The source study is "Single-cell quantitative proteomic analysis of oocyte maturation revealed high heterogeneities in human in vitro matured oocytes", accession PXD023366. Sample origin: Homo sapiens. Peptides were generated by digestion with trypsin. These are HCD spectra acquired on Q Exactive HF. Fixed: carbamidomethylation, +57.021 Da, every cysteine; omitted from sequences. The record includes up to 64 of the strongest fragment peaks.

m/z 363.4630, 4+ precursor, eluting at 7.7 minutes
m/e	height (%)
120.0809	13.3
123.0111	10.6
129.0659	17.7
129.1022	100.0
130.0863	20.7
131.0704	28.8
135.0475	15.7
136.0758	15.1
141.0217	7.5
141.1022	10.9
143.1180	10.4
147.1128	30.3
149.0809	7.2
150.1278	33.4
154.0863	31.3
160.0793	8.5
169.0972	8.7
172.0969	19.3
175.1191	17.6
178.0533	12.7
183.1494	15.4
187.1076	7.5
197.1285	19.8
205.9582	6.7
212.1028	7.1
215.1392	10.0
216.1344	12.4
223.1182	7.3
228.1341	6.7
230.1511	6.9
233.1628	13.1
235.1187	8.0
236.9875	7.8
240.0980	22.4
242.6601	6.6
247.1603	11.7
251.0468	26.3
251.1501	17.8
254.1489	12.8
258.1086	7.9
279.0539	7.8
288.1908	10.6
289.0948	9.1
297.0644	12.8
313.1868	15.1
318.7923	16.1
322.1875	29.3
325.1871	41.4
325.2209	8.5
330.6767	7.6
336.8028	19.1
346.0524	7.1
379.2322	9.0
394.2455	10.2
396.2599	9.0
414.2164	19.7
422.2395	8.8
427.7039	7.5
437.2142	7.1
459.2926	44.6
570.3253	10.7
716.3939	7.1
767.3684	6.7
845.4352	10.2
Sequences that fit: {"VKPAPIEQEPSKK": "99%"}
Error: +2.6 ppm | Bond coverage: 7 of 12 | Source protein: Serine--tRNA ligase, cytoplasmic (SARS1, P49591) | Residues: 471-483 | Species: Homo sapiens | Measured neutral mass: 1449.823 Da | Peptide ends: one end was not made by the enzyme | Order not shown by the fragments: V1-P3, Q8-E9, P10-K12
Peak assignments: 147.1128 = y1+ | 459.2926 = y4+ | 230.1511 = y4++ | 716.3939 = y6+ | 845.4352 = y7+ | 325.2209 = b3+ | 396.2599 = b4+ | 247.1603 = b5++ | 129.1022 = y1-H2O+ | 130.0863 = y1-NH3+ | 570.3253 = y5-H2O+ | 414.2164 = y7-H2O++ | 379.2322 = b4-NH3+